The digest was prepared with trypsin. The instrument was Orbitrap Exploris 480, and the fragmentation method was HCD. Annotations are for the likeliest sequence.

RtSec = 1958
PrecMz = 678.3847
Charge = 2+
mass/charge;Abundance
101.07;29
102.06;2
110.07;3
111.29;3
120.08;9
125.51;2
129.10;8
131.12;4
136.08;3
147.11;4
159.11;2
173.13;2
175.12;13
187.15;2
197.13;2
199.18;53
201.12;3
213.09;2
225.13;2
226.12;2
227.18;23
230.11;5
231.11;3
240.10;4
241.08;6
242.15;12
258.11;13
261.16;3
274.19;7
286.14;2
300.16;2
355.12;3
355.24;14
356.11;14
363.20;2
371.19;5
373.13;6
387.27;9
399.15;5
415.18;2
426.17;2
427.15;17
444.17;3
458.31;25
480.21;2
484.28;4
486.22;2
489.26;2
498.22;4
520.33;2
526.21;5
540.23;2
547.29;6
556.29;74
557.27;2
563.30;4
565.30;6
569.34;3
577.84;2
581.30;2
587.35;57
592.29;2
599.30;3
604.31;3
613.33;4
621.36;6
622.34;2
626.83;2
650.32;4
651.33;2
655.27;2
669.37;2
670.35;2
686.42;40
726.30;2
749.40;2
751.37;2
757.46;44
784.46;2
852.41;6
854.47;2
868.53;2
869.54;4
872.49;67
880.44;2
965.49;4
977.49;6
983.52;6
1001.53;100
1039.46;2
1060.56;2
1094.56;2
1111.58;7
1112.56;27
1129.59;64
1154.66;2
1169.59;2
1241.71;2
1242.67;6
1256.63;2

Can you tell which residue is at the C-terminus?
Arginine, symbol R.

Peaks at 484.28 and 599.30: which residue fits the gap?
gap=115.02; residue=aspartate (D); residue mass=115.03

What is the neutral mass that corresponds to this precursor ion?
Result 1354.755 Da; calc: (m/z − 1.00728) × 2.

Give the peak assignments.
imm(Q) 101.07, imm(E) 102.06, y1 175.12, a2 199.18, b2 227.18, int. QE-CO 230.11, int. QE-H2O 240.10, int. LQ 242.15, int. QE 258.11, y2 274.19, int. DAV 286.14, int. AVE 300.16, b3 355.24, int. LQE 371.19, y3 387.27, int. EDAV 415.18, int. QEDA 444.17, y4 458.31, b4 484.28, int. LQED 486.22, y10-H2O^2+ 556.29, y10^2+ 565.30, y5-H2O 569.34, b5-H2O 581.30, y5 587.35, b5 599.30, y11-NH3^2+ 613.33, precursor-H2O^2+ 669.37, b6 670.35, y6 686.42, y7 757.46, y8-H2O 854.47, y8 872.49, b8-H2O 880.44, y9-H2O 983.52, y9 1001.53, y10-H2O 1111.58, y10-NH3 1112.56, y10 1129.59, y11 1242.67

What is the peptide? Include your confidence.
LLQEDAVEALVR (99%)

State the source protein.
hydroxymethylpyrimidine kinase (thiD, Q72DJ8, Nitratidesulfovibrio vulgaris), residues 116 to 127.